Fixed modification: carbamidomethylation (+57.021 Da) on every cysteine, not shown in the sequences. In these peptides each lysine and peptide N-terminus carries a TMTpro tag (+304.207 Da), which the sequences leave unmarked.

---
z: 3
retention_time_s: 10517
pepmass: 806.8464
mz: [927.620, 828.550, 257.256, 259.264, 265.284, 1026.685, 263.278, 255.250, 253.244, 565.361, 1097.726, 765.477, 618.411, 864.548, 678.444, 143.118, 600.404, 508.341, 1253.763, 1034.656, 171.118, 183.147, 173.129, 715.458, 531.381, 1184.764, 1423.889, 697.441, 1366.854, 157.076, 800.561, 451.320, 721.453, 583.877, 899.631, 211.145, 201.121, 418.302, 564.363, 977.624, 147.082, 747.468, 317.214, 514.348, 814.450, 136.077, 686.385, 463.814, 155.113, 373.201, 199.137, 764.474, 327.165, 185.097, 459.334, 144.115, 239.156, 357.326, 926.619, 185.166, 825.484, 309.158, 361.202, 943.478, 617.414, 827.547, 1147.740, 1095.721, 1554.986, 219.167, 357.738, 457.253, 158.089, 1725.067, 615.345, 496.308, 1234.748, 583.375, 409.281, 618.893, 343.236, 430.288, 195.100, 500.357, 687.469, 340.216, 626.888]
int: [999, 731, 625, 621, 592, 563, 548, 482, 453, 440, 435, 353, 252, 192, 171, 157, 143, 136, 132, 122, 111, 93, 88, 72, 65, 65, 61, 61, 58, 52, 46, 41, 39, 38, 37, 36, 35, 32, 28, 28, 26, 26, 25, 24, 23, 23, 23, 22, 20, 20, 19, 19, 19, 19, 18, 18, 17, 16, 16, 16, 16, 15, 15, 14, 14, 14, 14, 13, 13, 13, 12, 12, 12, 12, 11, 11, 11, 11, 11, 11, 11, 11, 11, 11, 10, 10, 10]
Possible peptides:
  LLSPLVVASSLGLVSLGGK, 99%
Modified residues: only the fixed ones
Molecular formula: C99[13C]14H198N22[15N]4O30
Monoisotopic mass: 2417.5118 Da
Precursor error: +2.3 ppm
Intensity explained: 55%
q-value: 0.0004
Specificity: one end was not made by the enzyme
Order not fixed by the main ion series: none
Explained peaks:
b6: 927.620
b5: 828.550
b7: 1026.685
y3: 565.361
b8: 1097.726
y5: 765.477
b3: 618.411
y6: 864.548
y4: 678.444
b3-H2O: 600.404
y2: 508.341
b10-H2O: 1253.763
y8: 1034.656
int(PL-CO): 183.147
int(LS-CO): 173.129
b4: 715.458
b2: 531.381
b9: 1184.764
b12-H2O: 1423.889
b11-H2O: 1366.854
a5: 800.561
y1: 451.320
int(PL): 211.145
int(LS): 201.121
b1: 418.302
y7: 977.624
y5-H2O: 747.468
y9: 1147.740
b13: 1554.986
y10: 1234.748
int(PLVV): 409.281
a4: 687.469

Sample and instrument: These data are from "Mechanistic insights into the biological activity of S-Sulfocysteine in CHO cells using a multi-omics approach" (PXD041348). Material from Cricetulus griseus was analysed. The sample: run type: fraction series; strain: CHO-K1 GS; material: cells; extract: tryptic peptides, high pH reversed-phase fraction; fraction: fraction 4. Protein cleavage by trypsin. Acquisition instrument: timsTOF Pro.